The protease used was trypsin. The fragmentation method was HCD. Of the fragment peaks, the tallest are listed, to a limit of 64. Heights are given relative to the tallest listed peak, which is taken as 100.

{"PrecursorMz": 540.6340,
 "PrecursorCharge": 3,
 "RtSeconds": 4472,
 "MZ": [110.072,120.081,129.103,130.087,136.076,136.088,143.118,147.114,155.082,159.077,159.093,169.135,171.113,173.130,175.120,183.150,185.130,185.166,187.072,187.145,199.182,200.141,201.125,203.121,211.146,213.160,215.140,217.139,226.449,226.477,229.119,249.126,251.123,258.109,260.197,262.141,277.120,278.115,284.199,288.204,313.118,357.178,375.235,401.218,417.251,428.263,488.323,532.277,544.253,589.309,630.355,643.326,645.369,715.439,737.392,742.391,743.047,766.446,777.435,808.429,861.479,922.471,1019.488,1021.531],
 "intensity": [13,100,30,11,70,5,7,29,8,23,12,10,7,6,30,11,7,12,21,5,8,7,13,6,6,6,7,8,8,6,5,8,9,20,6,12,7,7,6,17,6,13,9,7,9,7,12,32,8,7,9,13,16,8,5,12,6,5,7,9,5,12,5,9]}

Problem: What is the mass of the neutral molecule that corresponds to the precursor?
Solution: 1618.880 Da, the result of (m/z minus 1.00728) times 3.

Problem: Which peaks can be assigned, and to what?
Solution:
ion	m/z
y1	175.120
y2	288.204
y3	375.235
y4	488.323
y6	715.439
b4	544.253
b5	643.326
b6	742.391
b8	1019.488
y7-NH3	861.479
imm F	120.081
imm Y	136.076

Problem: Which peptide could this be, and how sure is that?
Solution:
- (-17.03)-QRFEVVYNLLSIR - 99%